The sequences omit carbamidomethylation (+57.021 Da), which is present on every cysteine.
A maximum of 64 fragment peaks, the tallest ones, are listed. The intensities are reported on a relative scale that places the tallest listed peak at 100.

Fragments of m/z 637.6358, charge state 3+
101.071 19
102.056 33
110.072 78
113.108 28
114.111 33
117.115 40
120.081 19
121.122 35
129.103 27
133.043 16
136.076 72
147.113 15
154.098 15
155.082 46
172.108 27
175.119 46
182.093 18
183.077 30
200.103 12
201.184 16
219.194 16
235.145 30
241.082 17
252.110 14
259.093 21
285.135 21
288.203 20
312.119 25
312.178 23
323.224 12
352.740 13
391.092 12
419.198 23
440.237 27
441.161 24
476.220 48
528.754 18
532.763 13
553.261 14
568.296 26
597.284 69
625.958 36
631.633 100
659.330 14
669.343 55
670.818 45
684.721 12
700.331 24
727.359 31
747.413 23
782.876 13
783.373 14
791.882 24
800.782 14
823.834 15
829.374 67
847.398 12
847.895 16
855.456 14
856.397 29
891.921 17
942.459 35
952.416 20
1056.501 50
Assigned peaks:
* 631.633 = prec-H2O³⁺
* 110.072 = H immonium
* 597.284 = y9²⁺
* 829.374 = y6
* 669.343 = y5
* 1056.501 = y8
* 476.220 = b8-H2O²⁺
* 175.119 = y1
* 670.818 = y10²⁺
* 942.459 = y7
* 102.056 = E immonium
* 727.359 = y11²⁺
* 183.077 = b2-NH3
* 856.397 = y13²⁺
* 172.108 = a2
* 440.237 = y3
* 568.296 = y4
* 312.119 = b3-NH3
* 441.161 = b4-NH3
* 791.882 = y12²⁺
* 700.331 = b6-H2O
* 312.178 = y2
* 419.198 = b7-H2O²⁺
* 259.093 = int(EE)
* 285.135 = int(FH)
* 952.416 = b8-NH3
* 120.081 = F immonium
* 101.071 = a1
* 182.093 = b2-H2O
* 528.754 = y8²⁺
* 241.082 = int(EE-H2O)
* 891.921 = y14²⁺
* 847.895 = y13-NH3²⁺
* 133.043 = C(cam) immonium
* 783.373 = y12-NH3²⁺
* 553.261 = b5-H2O
* 252.110 = int(HN)
* 532.763 = b9-H2O²⁺
* 782.876 = y12-H2O²⁺
* 847.398 = y13-H2O²⁺
* 200.103 = b2
Peptide: QAEELFHNLCTQQHR
Estimated probability: 99%
Next best: nothing close
Mods: only the fixed ones; Chemical formula: C80H123N27O26S; Calculated mass: 1909.8853 Da; Precursor mass error: +0.1 ppm; Matched intensity: 69%; Bonds covered: 14 of 14; Protein: E3 ubiquitin-protein ligase RNF213 (RNF213, Q63HN8); Location: 1907-1921; Organism: Homo sapiens; Observed mass: 1909.886 Da

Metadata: organism=Homo sapiens. The sample: material: kidney tissue; method: LC-MS/MS, Q Exactive HF. The digest was prepared with trypsin. The experiment used HCD for fragmentation.